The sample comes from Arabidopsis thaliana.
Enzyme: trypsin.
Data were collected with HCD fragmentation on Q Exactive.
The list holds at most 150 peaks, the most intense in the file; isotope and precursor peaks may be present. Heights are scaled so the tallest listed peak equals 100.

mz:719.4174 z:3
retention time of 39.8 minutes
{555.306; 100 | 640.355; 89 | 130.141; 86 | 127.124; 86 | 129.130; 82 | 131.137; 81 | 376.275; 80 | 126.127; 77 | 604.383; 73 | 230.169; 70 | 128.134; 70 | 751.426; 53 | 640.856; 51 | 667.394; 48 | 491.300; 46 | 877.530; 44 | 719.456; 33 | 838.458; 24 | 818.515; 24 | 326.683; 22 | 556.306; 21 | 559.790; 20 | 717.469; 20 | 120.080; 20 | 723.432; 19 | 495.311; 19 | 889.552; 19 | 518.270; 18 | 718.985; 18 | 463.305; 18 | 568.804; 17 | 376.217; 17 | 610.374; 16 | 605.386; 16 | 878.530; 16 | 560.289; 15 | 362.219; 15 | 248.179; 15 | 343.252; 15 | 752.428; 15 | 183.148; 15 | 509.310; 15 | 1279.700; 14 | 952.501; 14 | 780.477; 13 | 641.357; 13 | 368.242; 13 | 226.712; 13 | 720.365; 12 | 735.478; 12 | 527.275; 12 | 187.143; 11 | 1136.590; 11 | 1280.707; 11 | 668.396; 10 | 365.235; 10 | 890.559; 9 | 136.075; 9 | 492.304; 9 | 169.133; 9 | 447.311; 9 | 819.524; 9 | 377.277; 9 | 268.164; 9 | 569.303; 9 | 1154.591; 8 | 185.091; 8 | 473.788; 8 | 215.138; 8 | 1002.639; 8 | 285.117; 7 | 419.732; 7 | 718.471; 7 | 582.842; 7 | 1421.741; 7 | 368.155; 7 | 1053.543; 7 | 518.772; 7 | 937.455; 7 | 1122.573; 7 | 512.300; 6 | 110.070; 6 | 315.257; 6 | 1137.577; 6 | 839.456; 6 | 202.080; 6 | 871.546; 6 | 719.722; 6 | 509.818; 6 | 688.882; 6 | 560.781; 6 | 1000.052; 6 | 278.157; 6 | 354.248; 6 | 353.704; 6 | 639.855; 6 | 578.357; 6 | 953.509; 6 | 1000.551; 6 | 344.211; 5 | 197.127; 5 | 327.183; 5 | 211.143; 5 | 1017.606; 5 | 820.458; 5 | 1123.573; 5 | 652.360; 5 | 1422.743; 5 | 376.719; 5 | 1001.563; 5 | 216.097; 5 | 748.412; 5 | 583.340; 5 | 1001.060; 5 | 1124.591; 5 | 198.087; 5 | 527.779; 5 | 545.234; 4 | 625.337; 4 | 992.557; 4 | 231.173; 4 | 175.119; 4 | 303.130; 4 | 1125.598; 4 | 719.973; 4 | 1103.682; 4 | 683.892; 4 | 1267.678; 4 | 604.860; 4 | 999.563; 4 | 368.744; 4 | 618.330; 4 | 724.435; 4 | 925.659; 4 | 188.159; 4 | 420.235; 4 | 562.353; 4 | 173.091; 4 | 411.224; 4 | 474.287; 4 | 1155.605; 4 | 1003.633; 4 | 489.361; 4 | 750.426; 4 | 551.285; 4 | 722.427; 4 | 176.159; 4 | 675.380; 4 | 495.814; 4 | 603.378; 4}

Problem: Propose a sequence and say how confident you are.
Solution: (tmt)-GGPNPVSNTTLATILDK(tmt)
Estimated confidence: 90%
Lower-ranked matches: nothing close

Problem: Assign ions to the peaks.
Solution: 555.306 is b4 | 130.141 is tag reporter | 127.124 is tag reporter | 129.130 is tag reporter | 131.137 is tag reporter | 376.275 is y1 | 126.127 is tag reporter | 604.383 is y3 | 230.169 is intact tag | 128.134 is tag reporter | 751.426 is b6 | 491.300 is y2 | 838.458 is b7 | 818.515 is y5 | 556.306 is b4 13C | 717.469 is y4 | 723.432 is a6 | 889.552 is y6 | 605.386 is y3 13C | 752.428 is b6 13C | 952.501 is b8 | 1136.590 is b10-H2O | 890.559 is y6 13C | 492.304 is y2 13C | 819.524 is y5 13C | 377.277 is y1 13C | 1154.591 is b10 | 1002.639 is y7 | 285.117 is internal-SNT-H2O | 718.471 is y4 13C | 1421.741 is b13-H2O | 1053.543 is b9 | 1137.577 is b10-NH3 | 839.456 is b7 13C | 871.546 is y6-H2O | 953.509 is b8 13C | 344.211 is b2 | 652.360 is b5 | 1422.743 is b13-H2O 13C | 231.173 is intact tag 13C | 303.130 is internal-SNT | 1103.682 is y8 | 1267.678 is b11 | 724.435 is a6 13C | 1155.605 is b10 13C | 1003.633 is y7 13C

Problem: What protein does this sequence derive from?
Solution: Probable transcriptional regulatory protein At2g25830 (At2g25830, O82314), residues 120 to 136; it is shared, with other genes numbering 2.

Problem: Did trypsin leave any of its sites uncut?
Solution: The peptide contains none.

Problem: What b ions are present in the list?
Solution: b2, b4, b5, b6, b7, b8, b9, b10 and b11.